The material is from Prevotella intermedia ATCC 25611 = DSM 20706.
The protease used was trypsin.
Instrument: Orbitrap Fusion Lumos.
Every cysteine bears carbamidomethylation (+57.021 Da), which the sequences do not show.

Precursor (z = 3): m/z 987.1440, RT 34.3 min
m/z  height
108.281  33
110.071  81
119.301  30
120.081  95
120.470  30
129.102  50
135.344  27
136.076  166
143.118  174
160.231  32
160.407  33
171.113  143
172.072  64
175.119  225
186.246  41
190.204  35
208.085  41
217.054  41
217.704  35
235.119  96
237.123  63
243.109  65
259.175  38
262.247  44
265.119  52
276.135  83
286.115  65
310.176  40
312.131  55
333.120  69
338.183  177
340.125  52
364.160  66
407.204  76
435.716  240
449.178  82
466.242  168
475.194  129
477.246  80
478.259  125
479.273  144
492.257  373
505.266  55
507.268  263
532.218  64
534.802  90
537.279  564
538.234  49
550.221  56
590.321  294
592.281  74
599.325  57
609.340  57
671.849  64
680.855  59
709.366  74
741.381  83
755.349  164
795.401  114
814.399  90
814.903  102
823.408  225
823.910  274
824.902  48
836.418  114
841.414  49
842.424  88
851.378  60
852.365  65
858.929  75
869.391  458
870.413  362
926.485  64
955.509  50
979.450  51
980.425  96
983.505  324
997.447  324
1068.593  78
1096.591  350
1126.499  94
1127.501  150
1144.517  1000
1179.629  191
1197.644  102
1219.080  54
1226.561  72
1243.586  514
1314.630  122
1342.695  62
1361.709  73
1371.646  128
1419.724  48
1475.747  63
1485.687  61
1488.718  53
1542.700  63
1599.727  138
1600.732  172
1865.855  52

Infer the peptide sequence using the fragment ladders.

Precursor m/z 987.1440 at 3+ works out to 2958.410 Da neutral mass.

Starting from water plus a proton (19.018), the y series reads from the C-terminus:
y1 175.119: +156.101 = R
y2 338.183: +163.064 = Y
y3 466.242: +128.059 = Q
y4 537.279: +71.037 = A
y(n) 755.349: +218.070 = a mass that would fit A + M(+15.99), or M + S
y(n) 869.391: +114.042 = N
y(n) 997.447: +128.056 = Q
y(n) 1144.517: +147.070 = F
y(n) 1243.586: +99.069 = V
y(n) 1314.630: +71.044 = A
y(n) 1371.646: +57.016 = G
y(n) 1485.687: +114.041 = N
y(n) 1542.700: +57.013 = G
y(n) 1599.727: +57.027 = G
Intact peptide (MH+) less the final y ion: 1359.69 = residues not identified by this step

Stepping through the b ions from the N-terminus, beginning from a proton (1.007):
b2 171.113: +170.106 = a mass that would fit A + V, or G + L/I
b(n) 507.268: +336.155 = residues not identified by this step
b(n) 741.381: +234.113 = a mass that would fit A + Y, or F + S, or H + P
b(n) 983.505: +242.124 = a mass that would fit E + L/I, or K + N
b(n) 1096.591: +113.086 = L/I
b(n) 1197.644: +101.053 = T

Between the cleavages of b 1197.644 and y 1599.727, by the precursor mass: 163.05 = Y

Combined: {170.106}{336.155}{234.113}{242.124}LTYGGNGAVFQN{218.070}AQYR. These steps give only the mass of each gap. Each L may be isoleucine.

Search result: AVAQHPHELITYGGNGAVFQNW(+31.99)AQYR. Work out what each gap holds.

170.106: AV, 170.106 by calculation
336.155: AQH, 336.155 by calculation
234.113: PH, 234.112 by calculation
242.124: EL, 242.127 by calculation
218.070: W(+31.99), 218.069 by calculation
Its calculated mass is 2958.416 Da, and the precursor gives 2958.410.

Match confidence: fairly confident, 90%
Fragment assignments: y8 = 1144.517, y4 = 537.279, y9 = 1243.586, y6 = 869.391, b9(2+) = 492.257, b10 = 1096.591, b9 = 983.505, y7 = 997.447, b11-18(2+) = 590.321, b16(2+)+i = 823.910, b5 = 507.268, b8(2+) = 435.716, b16(2+) = 823.408, y1 = 175.119, b11-18 = 1179.629, y2 = 338.183, a2 = 143.118, y14+i = 1600.732, y3 = 466.242, imm Y = 136.076, y5 = 755.349, y8-17 = 1127.501, a5 = 479.273, b2 = 171.113, y14 = 1599.727, y11 = 1371.646, y10 = 1314.630, b16-18(2+)+i = 814.903, b11 = 1197.644, y7-17 = 980.425, int. HP = 235.119, imm F = 120.081, b16-18(2+) = 814.399, int. FQ = 276.135, b7 = 741.381, imm H = 110.071, int. PHEL = 477.246, a10 = 1068.593, b17(2+) = 858.929, b13(2+) = 709.366, y9-17 = 1226.561, int. NW(+31.99) = 333.120, int. PHE = 364.160, int. GGNG = 286.115, y6-17 = 852.365, int. QN = 243.109, int. QNW(+31.99)A = 532.218, b12-18(2+) = 671.849, int. GN = 172.072, int. TY-28 = 237.123, y13 = 1542.700, b12-18 = 1342.695, y12 = 1485.687, b12(2+) = 680.855, b11(2+) = 599.325, int. TY = 265.119, a9 = 955.509